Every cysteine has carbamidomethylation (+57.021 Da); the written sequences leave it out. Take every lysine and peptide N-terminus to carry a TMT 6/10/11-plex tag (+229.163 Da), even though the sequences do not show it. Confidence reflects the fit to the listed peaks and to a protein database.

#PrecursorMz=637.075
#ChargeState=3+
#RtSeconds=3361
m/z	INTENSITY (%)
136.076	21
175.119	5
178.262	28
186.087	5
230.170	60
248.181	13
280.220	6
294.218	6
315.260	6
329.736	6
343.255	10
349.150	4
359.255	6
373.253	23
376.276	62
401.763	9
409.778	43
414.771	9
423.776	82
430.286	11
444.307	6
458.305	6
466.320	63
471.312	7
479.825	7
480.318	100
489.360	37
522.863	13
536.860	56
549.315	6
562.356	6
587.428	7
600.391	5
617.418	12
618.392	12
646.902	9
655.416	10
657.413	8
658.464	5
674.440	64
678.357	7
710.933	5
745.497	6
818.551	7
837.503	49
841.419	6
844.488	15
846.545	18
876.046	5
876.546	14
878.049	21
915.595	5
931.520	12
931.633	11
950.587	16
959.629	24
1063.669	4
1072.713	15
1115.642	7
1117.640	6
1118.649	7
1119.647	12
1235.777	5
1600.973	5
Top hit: KASTLLYGQLK - 99%
Formula: C80[13C]12H156N17[15N]3O22
Monoisotopic mass: 1908.2017 Da
Explained intensity: 67%
Stretches of unproven order: none
Peak labels: 136.076 -> Imm-Y, 186.087 -> int GQ, 230.170 -> intact tag, 294.218 -> b1²⁺, 329.736 -> b2²⁺, 349.150 -> int YGQ, 373.253 -> b3²⁺, 376.276 -> y1, 414.771 -> b4-H2O²⁺, 423.776 -> b4²⁺, 471.312 -> b5-H2O²⁺, 480.318 -> b5²⁺, 489.360 -> y2, 536.860 -> b6²⁺, 587.428 -> b1, 600.391 -> y3-NH3, 617.418 -> y3, 618.392 -> b7²⁺, 646.902 -> b8²⁺, 657.413 -> y4-NH3, 658.464 -> b2, 674.440 -> y4, 710.933 -> b9²⁺, 745.497 -> b3, 818.551 -> a4, 837.503 -> y5, 846.545 -> b4, 931.633 -> a5, 950.587 -> y6, 959.629 -> b5, 1063.669 -> y7, 1072.713 -> b6, 1235.777 -> b7

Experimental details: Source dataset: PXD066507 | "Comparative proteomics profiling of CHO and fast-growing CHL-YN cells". Sample organism: Cricetulus griseus. Sample conditions: tmt channels: CHO-K1-IgG cells, CHL-YN-IgG cells, lung tissue (triplicates); fraction: 23. The enzyme used for digestion was trypsin. Which instrument and fragmentation? Orbitrap Fusion Lumos and HCD.